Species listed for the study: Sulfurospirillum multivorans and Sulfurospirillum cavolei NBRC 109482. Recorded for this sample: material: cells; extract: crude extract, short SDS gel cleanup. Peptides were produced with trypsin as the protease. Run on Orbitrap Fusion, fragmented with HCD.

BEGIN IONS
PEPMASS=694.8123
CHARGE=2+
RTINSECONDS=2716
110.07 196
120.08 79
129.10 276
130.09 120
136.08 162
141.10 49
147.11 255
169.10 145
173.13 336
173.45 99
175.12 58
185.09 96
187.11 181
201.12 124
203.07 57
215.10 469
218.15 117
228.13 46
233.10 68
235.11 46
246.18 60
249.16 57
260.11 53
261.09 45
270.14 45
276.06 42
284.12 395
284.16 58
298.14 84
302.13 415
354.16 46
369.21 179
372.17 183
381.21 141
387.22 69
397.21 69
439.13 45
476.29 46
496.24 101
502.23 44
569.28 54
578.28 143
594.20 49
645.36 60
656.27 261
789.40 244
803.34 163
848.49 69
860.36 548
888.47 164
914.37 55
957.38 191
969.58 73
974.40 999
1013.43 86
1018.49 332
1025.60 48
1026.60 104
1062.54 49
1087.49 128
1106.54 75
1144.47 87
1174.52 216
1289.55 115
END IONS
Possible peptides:
* VDSINGFC[Carbamidomethyl]DYAK	confident, 99%
PTMs: carbamidomethylation on C8 | Formula: C60H89N15O21S | Calculated mass: 1387.6078 Da | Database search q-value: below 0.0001 | Order not shown by the fragments: none
Identified fragments: 147.11 -> y(1) | 218.15 -> y(2) | 381.21 -> y(3) | 496.24 -> y(4) | 656.27 -> y(5) | 803.34 -> y(6) | 860.36 -> y(7) | 974.40 -> y(8) | 1087.49 -> y(9) | 1174.52 -> y(10) | 1289.55 -> y(11) | 215.10 -> b(2) | 302.13 -> b(3) | 129.10 -> y(1)-H2O | 130.09 -> y(1)-NH3 | 201.12 -> y(2)-NH3 | 957.38 -> y(8)-NH3 | 284.12 -> b(3)-H2O | 397.21 -> b(4)-H2O | 187.11 -> a(2) | 203.07 -> int DS | 228.13 -> int IN | 235.11 -> int YA | 276.06 -> int C[Carbamidomethyl]D | 439.13 -> int C[Carbamidomethyl]DY | 120.08 -> Imm-F | 136.08 -> Imm-Y